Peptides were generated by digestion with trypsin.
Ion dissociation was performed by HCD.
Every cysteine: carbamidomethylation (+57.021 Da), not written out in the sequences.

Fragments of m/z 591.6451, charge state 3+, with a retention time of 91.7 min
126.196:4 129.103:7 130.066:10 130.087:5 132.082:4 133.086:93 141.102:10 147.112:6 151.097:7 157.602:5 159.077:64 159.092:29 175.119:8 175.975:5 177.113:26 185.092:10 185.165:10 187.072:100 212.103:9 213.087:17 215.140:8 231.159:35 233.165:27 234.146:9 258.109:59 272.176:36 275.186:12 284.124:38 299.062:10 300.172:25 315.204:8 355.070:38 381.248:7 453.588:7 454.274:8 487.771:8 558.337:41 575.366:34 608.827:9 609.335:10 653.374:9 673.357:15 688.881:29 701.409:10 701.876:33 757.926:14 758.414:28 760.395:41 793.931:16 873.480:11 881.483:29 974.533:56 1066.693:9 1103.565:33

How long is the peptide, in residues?
16 residues.

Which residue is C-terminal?
It is lysine (K).

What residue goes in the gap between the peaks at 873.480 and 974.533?
The separation is 101.053, consistent with threonine (T) at residue mass 101.048.

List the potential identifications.
DAALWLETLSDSRPAK
Confidence: confident
Runners-up: -

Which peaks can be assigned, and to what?
y1 = 147.112, y3 = 315.204, y5 = 558.337, y6 = 673.357, y7 = 760.395, y8 = 873.480, y9 = 974.533, y9^2 = 487.771, y10 = 1103.565, y11^2 = 608.827, y12^2 = 701.876, y13^2 = 758.414, y14^2 = 793.931, b2 = 187.072, b3 = 258.109, y1-H2O = 129.103, y1-NH3 = 130.087, y4-NH3 = 454.274, a2 = 159.077, internal TL = 215.140, internal LW-CO = 272.176, internal LW = 300.172, imm W = 159.092

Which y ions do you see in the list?
y1, y3, y5, y6, y7, y8, y9, y10, y11, y12, y13 and y14.

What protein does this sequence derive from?
Phospholipid-transporting ATPase VB (ATP10B, O94823), residues 556 to 571.